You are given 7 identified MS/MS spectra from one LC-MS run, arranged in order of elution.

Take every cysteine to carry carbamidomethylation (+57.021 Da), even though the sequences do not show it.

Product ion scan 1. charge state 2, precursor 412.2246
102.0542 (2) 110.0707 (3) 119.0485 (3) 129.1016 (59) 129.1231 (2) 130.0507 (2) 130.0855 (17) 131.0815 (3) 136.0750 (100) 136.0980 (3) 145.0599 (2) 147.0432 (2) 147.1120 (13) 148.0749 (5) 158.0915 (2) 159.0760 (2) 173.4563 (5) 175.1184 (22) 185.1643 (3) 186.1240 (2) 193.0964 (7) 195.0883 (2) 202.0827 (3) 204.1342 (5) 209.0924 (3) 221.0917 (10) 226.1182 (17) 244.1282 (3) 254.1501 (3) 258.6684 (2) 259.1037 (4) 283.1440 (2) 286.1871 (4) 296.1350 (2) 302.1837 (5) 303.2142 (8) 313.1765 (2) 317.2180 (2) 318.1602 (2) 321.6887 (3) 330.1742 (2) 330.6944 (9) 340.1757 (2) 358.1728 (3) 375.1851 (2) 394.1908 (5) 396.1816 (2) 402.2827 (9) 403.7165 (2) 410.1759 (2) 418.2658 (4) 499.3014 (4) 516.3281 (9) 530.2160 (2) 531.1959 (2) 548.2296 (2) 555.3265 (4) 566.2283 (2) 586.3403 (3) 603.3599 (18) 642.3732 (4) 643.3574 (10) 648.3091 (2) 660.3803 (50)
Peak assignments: 175.1184 (y1 +R), 303.2142 (y2 +K), 402.2827 (y3 +V), 516.3281 (y4 +N), 258.6684 (y4(2+)), 603.3599 (y5 +S), 302.1837 (y5(2+)), 660.3803 (y6 +G), 330.6944 (y6(2+)), 221.0917 (b2 +YG), 158.0915 (y1-NH3), 286.1871 (y2-NH3), 499.3014 (y4-NH3), 586.3403 (y5-NH3), 642.3732 (y6-H2O), 643.3574 (y6-NH3), 321.6887 (y6-H2O(2+)), 193.0964 (a2), 403.7165 (p-NH3(2+)), 145.0599 (GS internal), 202.0827 (SN internal), 259.1037 (GSN internal), 358.1728 (GSNV internal), 136.0750 (imm(Y))
Sequence: YGSNVKR - very high

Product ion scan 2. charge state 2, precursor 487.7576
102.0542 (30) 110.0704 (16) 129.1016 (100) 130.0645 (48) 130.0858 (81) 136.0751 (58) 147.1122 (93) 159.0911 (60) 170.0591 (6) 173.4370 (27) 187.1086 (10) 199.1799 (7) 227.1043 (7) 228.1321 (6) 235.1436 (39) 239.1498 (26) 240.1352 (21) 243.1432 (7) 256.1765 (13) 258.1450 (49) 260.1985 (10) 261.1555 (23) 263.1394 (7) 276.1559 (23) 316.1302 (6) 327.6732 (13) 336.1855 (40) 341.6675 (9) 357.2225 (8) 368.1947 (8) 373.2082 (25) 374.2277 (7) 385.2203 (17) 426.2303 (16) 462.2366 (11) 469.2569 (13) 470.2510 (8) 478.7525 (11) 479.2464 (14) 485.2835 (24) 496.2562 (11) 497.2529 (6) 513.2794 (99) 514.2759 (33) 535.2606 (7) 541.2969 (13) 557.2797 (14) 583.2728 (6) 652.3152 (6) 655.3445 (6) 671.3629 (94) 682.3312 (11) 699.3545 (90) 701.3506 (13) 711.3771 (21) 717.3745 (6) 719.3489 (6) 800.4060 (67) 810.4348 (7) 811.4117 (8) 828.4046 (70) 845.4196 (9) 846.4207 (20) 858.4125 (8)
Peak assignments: 147.1122 (y1 +K), 276.1559 (y2 +E), 462.2366 (y3 +W), 719.3489 (y5 +EQ), 256.1765 (b2 +VR), 385.2203 (b3 +E), 513.2794 (b4 +Q), 699.3545 (b5 +W), 828.4046 (b6 +E), 129.1016 (y1-H2O), 130.0858 (y1-NH3), 258.1450 (y2-H2O), 858.4125 (y6-NH3), 239.1498 (b2-NH3), 368.1947 (b3-NH3), 496.2562 (b4-NH3), 682.3312 (b5-NH3), 341.6675 (b5-NH3(2+)), 357.2225 (a3), 485.2835 (a4), 671.3629 (a5), 800.4060 (a6), 478.7525 (p-H2O(2+)), 479.2464 (p-NH3(2+)), 316.1302 (WE internal), 102.0542 (imm(E)), 159.0911 (imm(W))
Sequence: VREQWEK - very high

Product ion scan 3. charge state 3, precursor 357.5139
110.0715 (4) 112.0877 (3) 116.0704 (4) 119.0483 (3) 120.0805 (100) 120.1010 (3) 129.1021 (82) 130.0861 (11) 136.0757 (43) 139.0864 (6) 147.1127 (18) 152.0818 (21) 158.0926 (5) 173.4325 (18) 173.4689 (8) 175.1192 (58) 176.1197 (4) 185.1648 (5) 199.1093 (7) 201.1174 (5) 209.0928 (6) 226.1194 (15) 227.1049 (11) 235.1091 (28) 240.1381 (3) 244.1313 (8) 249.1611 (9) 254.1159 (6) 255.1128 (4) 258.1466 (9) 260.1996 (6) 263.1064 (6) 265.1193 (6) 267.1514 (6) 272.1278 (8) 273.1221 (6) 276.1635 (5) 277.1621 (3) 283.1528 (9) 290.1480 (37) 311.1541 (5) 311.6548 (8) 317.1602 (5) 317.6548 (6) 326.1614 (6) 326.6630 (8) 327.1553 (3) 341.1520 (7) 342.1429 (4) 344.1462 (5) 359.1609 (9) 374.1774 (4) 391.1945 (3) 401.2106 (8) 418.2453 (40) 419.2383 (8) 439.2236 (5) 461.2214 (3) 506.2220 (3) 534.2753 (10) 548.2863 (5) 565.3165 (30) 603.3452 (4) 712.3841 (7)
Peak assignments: 175.1192 (y1 +R), 290.1480 (y2 +D), 418.2453 (y3 +K), 565.3165 (y4 +F), 283.1528 (y4(2+)), 712.3841 (y5 +F), 244.1313 (b2 +DK), 359.1609 (b3 +D), 506.2220 (b4 +F), 327.1553 (b5(2+) +F), 391.1945 (b6(2+) +K), 158.0926 (y1-NH3), 273.1221 (y2-NH3), 401.2106 (y3-NH3), 548.2863 (y4-NH3), 226.1194 (b2-H2O), 227.1049 (b2-NH3), 341.1520 (b3-H2O), 235.1091 (DF-CO internal), 263.1064 (DF internal), 112.0877 (imm(R-NH3)), 120.0805 (imm(F))
Sequence: DKDFFKDR - very high

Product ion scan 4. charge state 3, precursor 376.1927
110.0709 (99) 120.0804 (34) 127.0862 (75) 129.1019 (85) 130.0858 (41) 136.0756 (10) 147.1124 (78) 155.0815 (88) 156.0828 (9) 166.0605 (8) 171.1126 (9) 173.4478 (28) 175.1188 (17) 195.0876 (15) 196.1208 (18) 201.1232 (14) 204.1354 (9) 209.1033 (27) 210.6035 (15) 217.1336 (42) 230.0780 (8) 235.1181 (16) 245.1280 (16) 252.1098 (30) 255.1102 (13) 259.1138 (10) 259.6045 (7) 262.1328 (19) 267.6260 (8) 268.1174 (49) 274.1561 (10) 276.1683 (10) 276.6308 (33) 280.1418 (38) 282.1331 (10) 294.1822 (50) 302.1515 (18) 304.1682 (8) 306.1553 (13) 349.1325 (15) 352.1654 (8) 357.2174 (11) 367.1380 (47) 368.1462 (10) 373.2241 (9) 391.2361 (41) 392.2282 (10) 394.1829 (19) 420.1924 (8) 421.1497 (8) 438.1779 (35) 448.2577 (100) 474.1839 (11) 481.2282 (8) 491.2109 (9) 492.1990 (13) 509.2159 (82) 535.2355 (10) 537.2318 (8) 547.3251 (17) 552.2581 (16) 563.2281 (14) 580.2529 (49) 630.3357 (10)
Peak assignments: 147.1124 (y1 +K), 294.1822 (y2 +F), 391.2361 (y3 +P), 196.1208 (y3(2+)), 448.2577 (y4 +G), 547.3251 (y5 +V), 280.1418 (b3 +AAH), 394.1829 (b4 +N), 509.2159 (b5 +D), 255.1102 (b5(2+)), 580.2529 (b6 +A), 129.1019 (y1-H2O), 130.0858 (y1-NH3), 373.2241 (y3-H2O), 262.1328 (b3-H2O), 563.2281 (b6-NH3), 552.2581 (a6), 127.0862 (GP-CO internal), 155.0815 (GP internal), 171.1126 (AV internal), 209.1033 (AH internal), 217.1336 (PF-CO internal), 230.0780 (ND internal), 245.1280 (PF internal), 252.1098 (HN internal), 302.1515 (GPF internal), 367.1380 (HND internal), 438.1779 (AHND internal), 110.0709 (imm(H)), 120.0804 (imm(F)), 156.0828 (GP internal isotope)
Sequence: AAHNDAVGPFK - very high

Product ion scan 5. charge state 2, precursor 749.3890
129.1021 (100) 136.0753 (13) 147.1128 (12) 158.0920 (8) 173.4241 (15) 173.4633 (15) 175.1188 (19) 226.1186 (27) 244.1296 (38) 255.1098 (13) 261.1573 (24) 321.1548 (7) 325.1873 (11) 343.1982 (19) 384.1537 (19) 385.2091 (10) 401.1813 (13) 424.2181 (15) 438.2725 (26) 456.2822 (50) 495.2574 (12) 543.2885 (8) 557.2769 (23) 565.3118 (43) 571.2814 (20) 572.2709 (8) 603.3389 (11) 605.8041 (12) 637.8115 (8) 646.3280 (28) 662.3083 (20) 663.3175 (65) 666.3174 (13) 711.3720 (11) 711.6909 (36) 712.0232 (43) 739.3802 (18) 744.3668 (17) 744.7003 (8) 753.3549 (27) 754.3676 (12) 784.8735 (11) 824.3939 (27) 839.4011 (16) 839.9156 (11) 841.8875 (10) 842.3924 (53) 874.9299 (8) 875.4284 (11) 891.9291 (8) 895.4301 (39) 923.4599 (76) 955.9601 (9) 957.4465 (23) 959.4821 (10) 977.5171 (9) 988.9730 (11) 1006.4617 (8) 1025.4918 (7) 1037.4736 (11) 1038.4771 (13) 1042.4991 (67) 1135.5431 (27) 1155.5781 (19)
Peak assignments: 147.1128 (y1 +K), 261.1573 (y2 +N), 424.2181 (y3 +Y), 495.2574 (y4 +A), 666.3174 (y6 +GN), 753.3549 (y7 +S), 824.3939 (y8 +A), 895.4301 (y9 +A), 1042.4991 (y10 +F), 1155.5781 (y11 +I), 343.1982 (b3 +VDK), 456.2822 (b4 +I), 129.1021 (y1-H2O), 244.1296 (y2-NH3), 325.1873 (b3-H2O), 438.2725 (b4-H2O), 136.0753 (imm(Y))
Sequence: VDKIFAASGNAYNK - very high

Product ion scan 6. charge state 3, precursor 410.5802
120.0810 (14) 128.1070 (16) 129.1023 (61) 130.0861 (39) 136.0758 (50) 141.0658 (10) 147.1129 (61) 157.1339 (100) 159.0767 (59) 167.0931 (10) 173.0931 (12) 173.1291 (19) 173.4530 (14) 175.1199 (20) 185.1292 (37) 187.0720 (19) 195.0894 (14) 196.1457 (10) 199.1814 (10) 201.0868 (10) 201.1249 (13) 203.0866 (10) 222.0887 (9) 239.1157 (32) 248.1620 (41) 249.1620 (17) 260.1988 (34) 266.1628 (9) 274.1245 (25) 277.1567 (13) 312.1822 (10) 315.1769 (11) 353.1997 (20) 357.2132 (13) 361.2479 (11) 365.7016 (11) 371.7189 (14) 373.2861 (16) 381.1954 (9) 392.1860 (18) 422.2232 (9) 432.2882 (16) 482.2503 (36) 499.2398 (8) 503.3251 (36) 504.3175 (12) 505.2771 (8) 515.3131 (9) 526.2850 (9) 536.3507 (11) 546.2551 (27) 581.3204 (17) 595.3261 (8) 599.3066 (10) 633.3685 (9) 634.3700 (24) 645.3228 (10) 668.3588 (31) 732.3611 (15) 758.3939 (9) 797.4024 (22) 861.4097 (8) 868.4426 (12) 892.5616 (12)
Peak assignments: 147.1129 (y1 +K), 260.1988 (y2 +L), 373.2861 (y3 +L), 536.3507 (y4 +Y), 892.5616 (y7 +KDL), 515.3131 (y8(2+) +H), 201.1249 (b2 +VT), 129.1023 (y1-H2O), 130.0861 (y1-NH3), 173.1291 (a2), 392.1860 (DLY internal), 503.3251 (LYLL internal), 136.0758 (imm(Y))
Sequence: VTHKDLYLLK - very high

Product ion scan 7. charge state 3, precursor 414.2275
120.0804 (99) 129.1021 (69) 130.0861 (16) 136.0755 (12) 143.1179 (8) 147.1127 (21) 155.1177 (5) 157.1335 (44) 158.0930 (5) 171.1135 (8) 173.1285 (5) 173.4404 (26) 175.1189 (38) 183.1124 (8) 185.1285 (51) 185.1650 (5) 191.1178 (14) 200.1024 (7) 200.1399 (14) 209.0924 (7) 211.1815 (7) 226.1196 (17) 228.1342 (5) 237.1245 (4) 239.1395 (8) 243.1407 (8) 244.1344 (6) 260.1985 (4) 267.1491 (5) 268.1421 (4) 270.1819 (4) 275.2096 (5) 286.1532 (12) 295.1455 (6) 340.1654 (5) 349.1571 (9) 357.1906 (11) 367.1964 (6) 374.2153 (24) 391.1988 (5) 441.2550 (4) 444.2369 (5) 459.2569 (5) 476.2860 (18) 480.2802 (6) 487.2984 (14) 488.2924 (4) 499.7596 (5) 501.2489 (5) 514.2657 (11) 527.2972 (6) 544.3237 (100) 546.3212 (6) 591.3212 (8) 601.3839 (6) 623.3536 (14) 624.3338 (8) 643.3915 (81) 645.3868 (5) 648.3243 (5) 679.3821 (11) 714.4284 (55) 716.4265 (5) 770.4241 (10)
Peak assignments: 147.1127 (y1 +K), 275.2096 (y2 +K), 476.2860 (y4 +SN), 623.3536 (y5 +F), 770.4241 (y6 +F), 228.1342 (b2 +NL), 129.1021 (y1-H2O), 130.0861 (y1-NH3), 459.2569 (y4-NH3), 441.2550 (y7-NH3(2+)), 200.1399 (a2), 391.1988 (DKF internal), 120.0804 (imm(F))
Sequence: NLDKFFSNKK - very high

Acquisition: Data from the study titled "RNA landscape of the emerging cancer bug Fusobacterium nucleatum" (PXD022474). The biological material was derived from Fusobacterium nucleatum subsp. nucleatum ATCC 23726. Experimental condition: strain: ATCC 23726. Peptides were generated by digestion with trypsin. Data were collected with HCD fragmentation on Orbitrap Fusion.